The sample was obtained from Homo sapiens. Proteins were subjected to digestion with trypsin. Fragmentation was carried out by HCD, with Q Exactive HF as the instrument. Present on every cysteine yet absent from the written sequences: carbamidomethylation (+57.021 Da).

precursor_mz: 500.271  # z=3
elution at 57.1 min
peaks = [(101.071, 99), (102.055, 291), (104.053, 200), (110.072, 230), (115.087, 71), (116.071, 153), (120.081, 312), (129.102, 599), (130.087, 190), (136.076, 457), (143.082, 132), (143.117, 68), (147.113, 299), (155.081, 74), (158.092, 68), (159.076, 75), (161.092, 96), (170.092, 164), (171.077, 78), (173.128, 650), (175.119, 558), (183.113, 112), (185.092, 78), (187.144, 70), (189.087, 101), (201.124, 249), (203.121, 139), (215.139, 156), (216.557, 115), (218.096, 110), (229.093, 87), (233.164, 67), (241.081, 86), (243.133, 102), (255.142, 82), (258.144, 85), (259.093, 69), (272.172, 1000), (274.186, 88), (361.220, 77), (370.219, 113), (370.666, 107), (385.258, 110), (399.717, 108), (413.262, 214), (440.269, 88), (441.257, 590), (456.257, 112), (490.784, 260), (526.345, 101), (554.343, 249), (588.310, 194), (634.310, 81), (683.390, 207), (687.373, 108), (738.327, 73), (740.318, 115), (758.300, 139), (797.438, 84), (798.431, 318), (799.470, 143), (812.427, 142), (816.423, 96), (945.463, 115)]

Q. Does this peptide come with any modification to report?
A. No, there is none to report.

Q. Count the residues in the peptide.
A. It has 13 residues.

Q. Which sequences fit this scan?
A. RVNAIEEVNNNVK
Certainty: 99%
Runners-up: none found

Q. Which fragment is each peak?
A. {"129.102": "y1-H2O+", "441.257": "b4+", "120.081": "b2-NH3++", "147.113": "y1+", "102.055": "Imm-E", "554.343": "b5+", "413.262": "a4+", "683.390": "b6+", "588.310": "y5+", "130.087": "y1-NH3+", "812.427": "b7+", "945.463": "y8+", "370.219": "b3+", "456.257": "b8++", "687.373": "y6+", "526.345": "a5+", "816.423": "y7+"}

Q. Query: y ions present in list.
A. y1, y5, y6, y7 and y8.

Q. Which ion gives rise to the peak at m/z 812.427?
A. The ion b7+ gives the peak at m/z 812.427; it corresponds to the first 7 residues (RVNAIEE), charge 1+.